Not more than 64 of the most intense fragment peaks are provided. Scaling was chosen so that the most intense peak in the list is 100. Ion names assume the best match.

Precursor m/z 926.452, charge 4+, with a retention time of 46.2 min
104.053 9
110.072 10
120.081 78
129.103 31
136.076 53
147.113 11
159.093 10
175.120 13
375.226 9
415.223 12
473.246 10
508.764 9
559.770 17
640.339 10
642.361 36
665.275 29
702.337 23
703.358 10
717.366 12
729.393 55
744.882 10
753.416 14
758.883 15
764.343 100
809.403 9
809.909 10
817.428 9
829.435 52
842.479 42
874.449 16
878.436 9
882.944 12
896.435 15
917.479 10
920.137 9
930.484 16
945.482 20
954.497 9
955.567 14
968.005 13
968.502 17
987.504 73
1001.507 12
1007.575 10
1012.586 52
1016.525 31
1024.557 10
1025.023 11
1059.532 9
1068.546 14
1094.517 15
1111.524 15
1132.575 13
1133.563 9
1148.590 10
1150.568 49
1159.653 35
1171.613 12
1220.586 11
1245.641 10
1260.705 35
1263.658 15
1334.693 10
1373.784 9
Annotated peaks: y1 +K 147.11 | y3 +VE 375.23 | y7 829.44 | y7++ 415.22 | y8 +T 930.48 | y9 +G 987.50 | y10 +Y 1150.57 | y11 +L 1263.66 | y12 +A 1334.69 | b8 817.43 | b9 +G 874.45 | b10 +A 945.48 | b10++ 473.25 | b11 +A 1016.53 | b11++ 508.76 | b15++ 717.37 | b18++ +DEN 896.44 | b22++ 1111.52 | b24++ +FA 1220.59 | y1-H2O 129.10 | y11-H2O 1245.64 | M immonium 104.05 | F immonium 120.08 | Y immonium 136.08
ID: AGLKEGNFGAAFGNVDENMLEGFALYGTPEEVVEK
Estimated confidence: 0.90
Molecular formula: C165H248N40O55S
Backbone bonds with an ion: 15 of 34
Precursor neutral mass: 3701.779 Da

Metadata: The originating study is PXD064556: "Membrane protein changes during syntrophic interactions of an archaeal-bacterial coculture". Species listed for the study: Nitratidesulfovibrio vulgaris str. Hildenborough and Methanococcus maripaludis S2. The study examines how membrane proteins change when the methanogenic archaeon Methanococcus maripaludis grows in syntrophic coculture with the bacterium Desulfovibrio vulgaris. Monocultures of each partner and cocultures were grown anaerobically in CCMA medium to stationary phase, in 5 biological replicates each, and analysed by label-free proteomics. Sample details: material: whole cells; medium: CCMA medium, anaerobic, 37 °C; time: stationary phase. Enzyme: trypsin. MS2 spectra: HCD, acquired on Orbitrap Exploris 480.